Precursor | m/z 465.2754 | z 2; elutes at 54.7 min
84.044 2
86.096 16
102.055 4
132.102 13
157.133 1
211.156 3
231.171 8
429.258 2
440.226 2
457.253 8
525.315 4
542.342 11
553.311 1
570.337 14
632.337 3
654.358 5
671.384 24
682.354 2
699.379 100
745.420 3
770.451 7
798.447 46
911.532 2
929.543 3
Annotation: 699.379 (b7), 798.447 (b8), 671.384 (a7), 86.096 (immonium L/I), 570.337 (b6), 132.102 (y1), 542.342 (a6), 457.253 (b5), 231.171 (y2), 770.451 (a8), 102.055 (immonium E), 929.543 (p), 440.226 (b5-NH3), 84.044 (immonium E-H2O), 682.354 (b7-NH3), 429.258 (a5), 553.311 (b6-NH3)
First choice: RVSGGLEVL [firm]
Modified residues: none
Elemental formula: C40H72N12O13
Calculated monoisotopic mass: 928.5342 Da
Precursor mass error: +2.2 ppm
Cleavages seen: 4 of 8
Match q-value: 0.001
Stretches of unproven order: R1-G5

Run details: Sample species: Homo sapiens. Digestion protocol: none (no protease). Instrument used: Orbitrap Fusion.